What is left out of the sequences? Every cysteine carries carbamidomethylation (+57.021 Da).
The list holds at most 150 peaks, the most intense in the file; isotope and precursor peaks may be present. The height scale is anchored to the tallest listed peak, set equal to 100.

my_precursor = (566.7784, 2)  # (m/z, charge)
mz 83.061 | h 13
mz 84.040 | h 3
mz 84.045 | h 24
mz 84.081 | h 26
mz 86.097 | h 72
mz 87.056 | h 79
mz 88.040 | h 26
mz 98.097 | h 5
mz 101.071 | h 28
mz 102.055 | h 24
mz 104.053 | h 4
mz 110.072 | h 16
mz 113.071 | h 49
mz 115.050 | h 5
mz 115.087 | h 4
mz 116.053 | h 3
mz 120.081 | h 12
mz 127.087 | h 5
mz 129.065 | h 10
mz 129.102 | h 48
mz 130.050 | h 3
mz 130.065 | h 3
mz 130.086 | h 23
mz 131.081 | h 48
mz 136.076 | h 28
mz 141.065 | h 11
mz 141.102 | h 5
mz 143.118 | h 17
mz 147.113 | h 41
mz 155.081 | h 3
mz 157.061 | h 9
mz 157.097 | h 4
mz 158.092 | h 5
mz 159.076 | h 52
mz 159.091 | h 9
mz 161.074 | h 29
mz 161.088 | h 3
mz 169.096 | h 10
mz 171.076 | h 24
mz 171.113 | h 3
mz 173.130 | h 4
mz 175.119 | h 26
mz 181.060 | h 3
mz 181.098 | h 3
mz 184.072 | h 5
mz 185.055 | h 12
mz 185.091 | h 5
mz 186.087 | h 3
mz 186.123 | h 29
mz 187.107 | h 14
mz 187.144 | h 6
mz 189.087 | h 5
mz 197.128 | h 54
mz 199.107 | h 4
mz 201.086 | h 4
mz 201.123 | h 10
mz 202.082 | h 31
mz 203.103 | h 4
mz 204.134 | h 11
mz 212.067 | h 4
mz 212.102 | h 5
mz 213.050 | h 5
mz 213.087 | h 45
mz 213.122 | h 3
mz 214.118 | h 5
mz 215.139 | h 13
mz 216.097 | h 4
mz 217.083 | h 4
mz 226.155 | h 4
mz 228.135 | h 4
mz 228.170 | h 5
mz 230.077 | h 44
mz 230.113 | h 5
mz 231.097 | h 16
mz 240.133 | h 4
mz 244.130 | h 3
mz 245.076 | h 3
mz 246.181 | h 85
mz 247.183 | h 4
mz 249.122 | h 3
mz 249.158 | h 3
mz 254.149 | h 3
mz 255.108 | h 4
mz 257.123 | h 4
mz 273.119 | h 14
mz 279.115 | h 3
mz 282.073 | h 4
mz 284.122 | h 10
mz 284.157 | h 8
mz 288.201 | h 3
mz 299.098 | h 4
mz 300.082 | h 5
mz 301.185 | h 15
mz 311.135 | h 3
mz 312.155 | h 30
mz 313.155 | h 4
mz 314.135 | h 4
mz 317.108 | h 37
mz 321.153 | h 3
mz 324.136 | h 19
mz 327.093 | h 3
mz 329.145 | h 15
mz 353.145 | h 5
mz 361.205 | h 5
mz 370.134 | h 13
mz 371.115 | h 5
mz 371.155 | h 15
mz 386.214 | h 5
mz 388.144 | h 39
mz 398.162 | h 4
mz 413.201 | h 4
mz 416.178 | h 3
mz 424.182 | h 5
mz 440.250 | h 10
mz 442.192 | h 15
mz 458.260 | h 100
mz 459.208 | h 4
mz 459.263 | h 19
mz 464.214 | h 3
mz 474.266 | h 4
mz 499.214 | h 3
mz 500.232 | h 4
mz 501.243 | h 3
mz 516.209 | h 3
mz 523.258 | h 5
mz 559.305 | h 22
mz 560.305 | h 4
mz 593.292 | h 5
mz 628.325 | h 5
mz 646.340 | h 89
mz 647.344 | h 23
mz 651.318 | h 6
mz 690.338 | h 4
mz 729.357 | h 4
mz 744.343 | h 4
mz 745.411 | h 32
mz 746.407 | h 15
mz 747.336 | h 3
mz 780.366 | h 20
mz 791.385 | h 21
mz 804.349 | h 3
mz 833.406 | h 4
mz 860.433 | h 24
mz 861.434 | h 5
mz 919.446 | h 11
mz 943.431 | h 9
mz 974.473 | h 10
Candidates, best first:
- ASNDVSTPDVK: confident, 99%
Chemical formula: C46H77N13O20
Monoisotopic mass: 1131.5408 Da
Intensity explained: 47%
Cleavages seen: 9 of 10
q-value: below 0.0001
From protein: Limbic system-associated membrane protein isoform X1 (lsamp, A0AC58HBI8)
Taxon: Danio rerio
Residues the ladder does not order: A1-S2
Marked peaks: 147.113 y1 | 246.181 y2 | 361.205 y3 | 458.260 y4 | 559.305 y5 | 646.340 y6 | 745.411 y7 | 860.433 y8 | 974.473 y9 | 159.076 b2 | 273.119 b3 | 388.144 b4 | 129.102 y1-H2O | 130.086 y1-NH3 | 228.170 y2-H2O | 440.250 y4-H2O | 628.325 y6-H2O | 141.065 b2-H2O | 255.108 b3-H2O | 370.134 b4-H2O | 371.115 b4-NH3 | 131.081 a2 | 299.098 internal SND-H2O | 312.155 internal PDV | 314.135 internal TPD | 317.108 internal SND | 329.145 internal NDV | 413.201 internal TPDV | 416.178 internal SNDV | 84.081 imm K-NH3 | 87.056 imm N | 88.040 imm D | 247.183 y2 M+1 | 313.155 internal PDV M+1 | 459.263 y4 M+1 | 560.305 y5 M+1 | 647.344 y6 M+1 | 861.434 y8 M+1

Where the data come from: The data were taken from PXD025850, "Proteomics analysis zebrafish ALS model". The origin of the sample is Danio rerio. Conditions of this sample: material: whole larvae; time: 6 days post fertilization. The sample was digested using trypsin. The instrument in this experiment was Q Exactive.